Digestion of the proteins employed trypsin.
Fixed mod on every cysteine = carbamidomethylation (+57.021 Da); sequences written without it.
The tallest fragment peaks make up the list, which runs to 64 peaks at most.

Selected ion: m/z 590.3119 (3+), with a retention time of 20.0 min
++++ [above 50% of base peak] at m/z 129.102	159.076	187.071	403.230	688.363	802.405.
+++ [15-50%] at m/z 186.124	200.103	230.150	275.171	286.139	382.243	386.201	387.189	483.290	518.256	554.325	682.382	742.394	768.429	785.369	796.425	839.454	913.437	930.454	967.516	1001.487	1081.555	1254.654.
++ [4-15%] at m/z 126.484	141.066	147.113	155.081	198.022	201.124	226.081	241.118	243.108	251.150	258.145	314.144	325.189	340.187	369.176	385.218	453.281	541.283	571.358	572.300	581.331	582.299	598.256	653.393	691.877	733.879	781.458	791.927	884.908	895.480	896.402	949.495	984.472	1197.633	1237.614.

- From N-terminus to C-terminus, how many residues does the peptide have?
  18 amino acid residues.

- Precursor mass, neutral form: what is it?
  By the relation M = (m/z − 1.00728) × 3, M is 1767.914 Da.

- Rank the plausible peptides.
  DAVTKGPVAQNVADQGAK
Reliability: 99%

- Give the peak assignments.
  147.113 = y1, 275.171 = y3, 403.230 = y4, 518.256 = y5, 688.363 = y7, 802.405 = y8, 930.454 = y9, 1001.487 = y10, 1197.633 = y12, 1254.654 = y13, 691.877 = y14++, 742.394 = y15++, 791.927 = y16++, 187.071 = b2, 286.139 = b3, 387.189 = b4, 258.145 = b5++, 572.300 = b6, 768.429 = b8, 839.454 = b9, 967.516 = b10, 1081.555 = b11, 541.283 = b11++, 129.102 = y1-H2O, 201.124 = y2-NH3, 385.218 = y4-H2O, 386.201 = y4-NH3, 785.369 = y8-NH3, 913.437 = y9-NH3, 984.472 = y10-NH3, 1237.614 = y13-NH3, 733.879 = y15-NH3++, 369.176 = b4-H2O, 949.495 = b10-H2O, 582.299 = b12-NH3++, 159.076 = a2, 155.081 = GP internal, 186.124 = KG internal, 200.103 = AQ internal, 230.150 = TK internal, 243.108 = QN internal, 314.144 = AQN internal, 325.189 = GPVA internal, 382.243 = KGPV internal